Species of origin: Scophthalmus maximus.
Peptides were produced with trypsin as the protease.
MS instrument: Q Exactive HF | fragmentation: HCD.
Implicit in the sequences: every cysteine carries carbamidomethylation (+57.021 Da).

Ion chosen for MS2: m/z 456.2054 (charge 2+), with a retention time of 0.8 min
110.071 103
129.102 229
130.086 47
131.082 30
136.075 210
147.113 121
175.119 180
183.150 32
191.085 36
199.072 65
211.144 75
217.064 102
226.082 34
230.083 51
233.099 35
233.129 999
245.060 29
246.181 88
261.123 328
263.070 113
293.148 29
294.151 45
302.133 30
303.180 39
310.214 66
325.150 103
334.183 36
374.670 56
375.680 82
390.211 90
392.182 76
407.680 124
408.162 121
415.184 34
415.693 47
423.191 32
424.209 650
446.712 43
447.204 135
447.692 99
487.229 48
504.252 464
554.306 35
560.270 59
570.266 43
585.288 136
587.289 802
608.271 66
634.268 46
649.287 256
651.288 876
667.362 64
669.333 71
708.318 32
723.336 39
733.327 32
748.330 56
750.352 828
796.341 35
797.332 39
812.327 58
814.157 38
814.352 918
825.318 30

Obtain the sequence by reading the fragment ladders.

The precursor's neutral mass is 910.396 Da, given m/z 456.2054 and charge 2+.

y-ion ladder, read starting at the C-terminus, from H2O plus a proton (19.018):
y1 175.119: +156.101 = R
y2 303.180: +128.061 = Q
y3 390.211: +87.031 = S
y4 504.252: +114.041 = N
y5 651.288: +147.036 = M(+15.99)
y6 814.352: +163.064 = Y
MH+ - last y ion: 97.05 = P

The b-ion series, read from the N-terminus, with a start of 1.007 (one proton):
b2 261.123: +260.116 = a gap consistent with L/I + M(+15.99), or P + Y
b3 408.162: +147.039 = M(+15.99)

We match the spectrum to PYM(ox)NSQR, calculated mass 910.397 Da.

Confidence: almost certain, 99%
Explained peaks: y1 = 175.119 | y2 = 303.180 | y3 = 390.211 | y4 = 504.252 | y5 = 651.288 | y6 = 814.352 | y6²⁺ = 407.680 | b2 = 261.123 | b3 = 408.162 | y4-NH3 = 487.229 | y5-CH4SO = 587.289 | y6-CH4SO = 750.352 | y6-H2O = 796.341 | y6-NH3 = 797.332 | y6-CH4SO²⁺ = 375.680 | a2 = 233.129 | precursor-CH4SO²⁺ = 424.209 | precursor-H2O²⁺ = 447.204 | precursor-NH3²⁺ = 447.692 | immonium Y = 136.075